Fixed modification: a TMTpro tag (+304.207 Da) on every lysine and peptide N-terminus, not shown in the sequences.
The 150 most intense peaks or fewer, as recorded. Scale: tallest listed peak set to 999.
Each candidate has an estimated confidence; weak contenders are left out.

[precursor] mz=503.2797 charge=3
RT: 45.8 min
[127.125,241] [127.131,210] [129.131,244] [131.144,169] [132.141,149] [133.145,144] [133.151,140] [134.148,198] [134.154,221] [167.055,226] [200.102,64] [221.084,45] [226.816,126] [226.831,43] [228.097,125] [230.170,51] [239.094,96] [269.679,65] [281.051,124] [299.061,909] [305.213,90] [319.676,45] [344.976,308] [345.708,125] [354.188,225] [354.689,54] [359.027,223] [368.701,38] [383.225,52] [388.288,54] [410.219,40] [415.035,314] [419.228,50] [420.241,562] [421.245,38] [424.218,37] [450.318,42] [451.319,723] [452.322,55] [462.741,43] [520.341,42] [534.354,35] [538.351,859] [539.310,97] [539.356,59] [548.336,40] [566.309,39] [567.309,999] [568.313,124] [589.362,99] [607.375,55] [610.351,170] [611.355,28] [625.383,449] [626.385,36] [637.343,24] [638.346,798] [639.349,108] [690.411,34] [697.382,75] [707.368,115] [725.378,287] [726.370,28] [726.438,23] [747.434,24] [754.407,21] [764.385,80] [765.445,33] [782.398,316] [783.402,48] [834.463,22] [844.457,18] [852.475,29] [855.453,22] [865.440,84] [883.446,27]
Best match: DFASGTSSK (confidence 0.99)
Calculated monoisotopic mass: 1506.8175 Da | Bonds covered: 8 of 8
Peak assignments:
mz,ion
451.319,y1
538.351,y2
269.679,y2 2+
625.383,y3
726.438,y4
420.241,b1
567.309,b2
638.346,b3
725.378,b4
782.398,b5
883.446,b6
520.341,y2-H2O
607.375,y3-H2O
765.445,y5-H2O
383.225,y5-H2O 2+
852.475,y6-H2O
707.368,b4-H2O
764.385,b5-H2O
865.440,b6-H2O
539.310,a2
610.351,a3
697.382,a4
754.407,a5
855.453,a6
305.213,whole tag
127.125,reporter
127.131,reporter
129.131,reporter
131.144,reporter
132.141,reporter
133.145,reporter
133.151,reporter
134.148,reporter
134.154,reporter
421.245,b1 13C
452.322,y1 13C
539.356,y2 13C
568.313,b2 13C
611.355,a3 13C
626.385,y3 13C
639.349,b3 13C
783.402,b5 13C

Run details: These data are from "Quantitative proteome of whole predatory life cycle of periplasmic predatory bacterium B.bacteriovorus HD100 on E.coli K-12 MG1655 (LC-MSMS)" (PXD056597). Sample: Bdellovibrio bacteriovorus HD100. The sample: strain: HD100 and K-12 MG1655; material: cell pellet; genotype: wild type; medium: Ca/HEPES buffer. The digesting enzyme was trypsin. The spectra were recorded on Orbitrap Fusion Lumos.